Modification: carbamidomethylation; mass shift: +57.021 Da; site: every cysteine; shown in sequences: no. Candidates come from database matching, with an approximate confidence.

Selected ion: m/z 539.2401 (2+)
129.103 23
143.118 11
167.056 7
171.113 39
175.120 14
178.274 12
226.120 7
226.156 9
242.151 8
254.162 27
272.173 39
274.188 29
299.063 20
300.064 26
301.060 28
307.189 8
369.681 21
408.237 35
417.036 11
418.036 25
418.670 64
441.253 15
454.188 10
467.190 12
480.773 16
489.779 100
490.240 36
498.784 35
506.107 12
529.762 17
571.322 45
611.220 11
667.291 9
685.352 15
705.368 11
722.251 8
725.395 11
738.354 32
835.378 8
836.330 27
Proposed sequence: VAAPQDGS[Phospho]PR
How sure: 99%
Mass error: +0.4 ppm
Observed mass: 1076.466 Da
Stretches of unproven order: V1-A2, P4-Q5, D6-S8
Peak identities:
143.12  a2
171.11  b2
175.12  y1
242.15  b3
254.16  y2-H2O
272.17  y2
369.68  y7-H3PO4^2+
418.67  y7^2+
454.19  y8^2+
611.22  y5
722.25  y6-NH3
738.35  y7-H3PO4
836.33  y7

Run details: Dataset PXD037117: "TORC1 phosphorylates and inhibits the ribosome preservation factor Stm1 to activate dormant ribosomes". The study covers Saccharomyces cerevisiae and Homo sapiens. The sample: extract: phosphopeptides (Fe(III)-IMAC enrichment). Analysis was carried out on Orbitrap Fusion Lumos.